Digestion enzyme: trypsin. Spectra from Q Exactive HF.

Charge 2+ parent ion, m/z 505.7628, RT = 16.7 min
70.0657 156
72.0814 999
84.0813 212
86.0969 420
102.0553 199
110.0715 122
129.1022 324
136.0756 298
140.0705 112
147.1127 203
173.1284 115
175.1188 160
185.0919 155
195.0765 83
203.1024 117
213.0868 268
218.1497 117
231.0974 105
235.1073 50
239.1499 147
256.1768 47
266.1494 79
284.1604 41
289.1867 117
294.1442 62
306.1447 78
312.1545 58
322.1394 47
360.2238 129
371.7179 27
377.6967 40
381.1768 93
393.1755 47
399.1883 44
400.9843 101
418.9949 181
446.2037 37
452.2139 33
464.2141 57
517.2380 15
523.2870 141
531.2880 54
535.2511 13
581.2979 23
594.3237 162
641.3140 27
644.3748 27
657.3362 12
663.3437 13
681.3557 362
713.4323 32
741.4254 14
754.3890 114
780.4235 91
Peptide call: ETVSAYAAAK
ID confidence: near certain, 99%
Other candidates: nothing close
Mods: none
Chemical formula: C44H71N11O16
Calculated mass: 1009.5080 Da
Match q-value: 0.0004
Matched peaks: immonium V at 72.0814; immonium K-NH3 at 84.0813; a1 at 102.0553; y1-H2O at 129.1022; immonium Y at 136.0756; y1 at 147.1127; a2 at 203.1024; b2-H2O at 213.0868; y2 at 218.1497; b2 at 231.0974; int AY at 235.1073; y3 at 289.1867; int AYA at 306.1447; b3-H2O at 312.1545; int SAY at 322.1394; y4 at 360.2238; int SAYA at 393.1755; b4-H2O at 399.1883; y5 at 523.2870; y6 at 594.3237; y7-H2O at 663.3437; y7 at 681.3557; y8 at 780.4235